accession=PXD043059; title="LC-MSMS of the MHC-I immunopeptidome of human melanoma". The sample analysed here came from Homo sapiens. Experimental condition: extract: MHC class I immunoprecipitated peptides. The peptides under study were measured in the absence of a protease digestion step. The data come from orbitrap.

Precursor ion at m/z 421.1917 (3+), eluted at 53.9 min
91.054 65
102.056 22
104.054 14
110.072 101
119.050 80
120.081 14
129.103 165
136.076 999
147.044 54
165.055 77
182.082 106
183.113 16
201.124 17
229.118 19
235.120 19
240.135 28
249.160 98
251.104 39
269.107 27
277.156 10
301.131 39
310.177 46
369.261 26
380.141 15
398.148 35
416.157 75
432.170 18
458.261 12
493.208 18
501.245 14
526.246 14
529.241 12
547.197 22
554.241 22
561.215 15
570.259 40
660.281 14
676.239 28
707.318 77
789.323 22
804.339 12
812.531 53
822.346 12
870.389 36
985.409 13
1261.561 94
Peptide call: YLDYHMEKY
Match probability: 99%
Mods: none; Formula: C59H80N12O17S; Monoisotopic mass: 1260.5485 Da; Backbone bonds with an ion: 6 of 8; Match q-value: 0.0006; From protein: Arsenite methyltransferase (AS3MT, Q9HBK9); Taxon: Homo sapiens; Observed mass: 1260.553 Da; Residues the ladder does not order: Y1-L2, M6-E7
Assignments:
| m/z | ion |
|---|---|
| 136.076 | imm. Y |
| 182.082 | y1 |
| 110.072 | imm. H |
| 249.160 | a2 |
| 1261.561 | precursor |
| 707.318 | y5 |
| 416.157 | internal DYH |
| 310.177 | y2 |
| 570.259 | y4 |
| 301.131 | internal YH |
| 870.389 | y6 |
| 398.148 | internal HME |
| 269.107 | internal HM |
| 102.056 | imm. E |
| 547.197 | internal DYHM |
| 229.118 | internal LD |
| 432.170 | internal YHM |
| 493.208 | y7++ |
| 201.124 | internal LD-CO |
| 380.141 | internal HME-H2O |
| 561.215 | internal YHME |
| 526.246 | internal HMEK |
| 104.054 | imm. M |
| 985.409 | y7 |
| 529.241 | internal LDYH |
| 277.156 | b2 |